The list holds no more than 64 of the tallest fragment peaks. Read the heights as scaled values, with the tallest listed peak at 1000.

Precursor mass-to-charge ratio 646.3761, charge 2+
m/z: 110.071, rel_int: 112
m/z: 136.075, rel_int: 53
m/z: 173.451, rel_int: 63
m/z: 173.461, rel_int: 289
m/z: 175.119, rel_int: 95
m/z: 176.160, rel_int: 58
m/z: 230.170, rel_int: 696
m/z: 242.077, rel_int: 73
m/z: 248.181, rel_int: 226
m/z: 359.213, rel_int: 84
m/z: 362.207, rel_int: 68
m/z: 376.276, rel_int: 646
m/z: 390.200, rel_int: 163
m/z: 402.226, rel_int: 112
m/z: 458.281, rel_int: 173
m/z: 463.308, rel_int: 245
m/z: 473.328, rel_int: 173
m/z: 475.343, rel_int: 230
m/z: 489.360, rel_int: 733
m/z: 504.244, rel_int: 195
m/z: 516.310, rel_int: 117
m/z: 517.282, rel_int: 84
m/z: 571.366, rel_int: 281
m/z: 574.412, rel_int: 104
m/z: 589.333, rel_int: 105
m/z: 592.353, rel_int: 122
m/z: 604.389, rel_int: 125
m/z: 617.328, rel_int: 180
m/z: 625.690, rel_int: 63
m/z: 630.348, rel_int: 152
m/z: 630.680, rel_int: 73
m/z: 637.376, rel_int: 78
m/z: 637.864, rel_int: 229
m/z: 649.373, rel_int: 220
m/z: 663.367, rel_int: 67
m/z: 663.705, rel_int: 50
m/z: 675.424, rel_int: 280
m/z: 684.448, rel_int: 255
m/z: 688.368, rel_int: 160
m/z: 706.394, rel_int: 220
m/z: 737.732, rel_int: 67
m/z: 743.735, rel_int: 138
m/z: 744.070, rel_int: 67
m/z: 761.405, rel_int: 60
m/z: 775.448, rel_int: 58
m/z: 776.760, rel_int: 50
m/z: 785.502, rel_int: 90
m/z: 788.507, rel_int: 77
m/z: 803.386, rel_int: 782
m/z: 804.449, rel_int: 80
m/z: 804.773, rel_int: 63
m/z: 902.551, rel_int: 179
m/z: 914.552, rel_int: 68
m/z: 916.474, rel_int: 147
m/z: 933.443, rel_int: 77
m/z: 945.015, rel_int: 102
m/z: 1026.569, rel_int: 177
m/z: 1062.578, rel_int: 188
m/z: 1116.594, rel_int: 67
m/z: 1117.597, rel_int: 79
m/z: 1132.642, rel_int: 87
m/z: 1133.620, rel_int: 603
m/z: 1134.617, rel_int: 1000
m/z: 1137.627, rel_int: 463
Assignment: [+229.1629]-C[+57.0215]NIADIK[+229.1629]
Confidence: 99%
Chemical formula: C50[13C]8H100N12[15N]2O16S
Error: +0.4 ppm
Matched intensity: 40%
Bonds covered: 6 of 6
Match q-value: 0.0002
Organism: Homo sapiens
Measured neutral mass: 1290.738 Da
Residues whose order the peaks leave open: none
Fragment ions: intact tag (230.170), a1+ (362.207), y1+ (376.276), b1+ (390.200), y2+ (489.360), b2+ (504.244), a3+ (589.333), y3+ (604.389), b3+ (617.328), precursor-H2O++ (637.376), precursor-NH3++ (637.864), y4+ (675.424), b4+ (688.368), y5+ (788.507), b5+ (803.386), y6+ (902.551), b6+ (916.474)

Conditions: Origin (species): Homo sapiens. The sample: material: sperm from semen; clinical group: normal. Enzyme: trypsin. These are HCD spectra acquired on Orbitrap Fusion.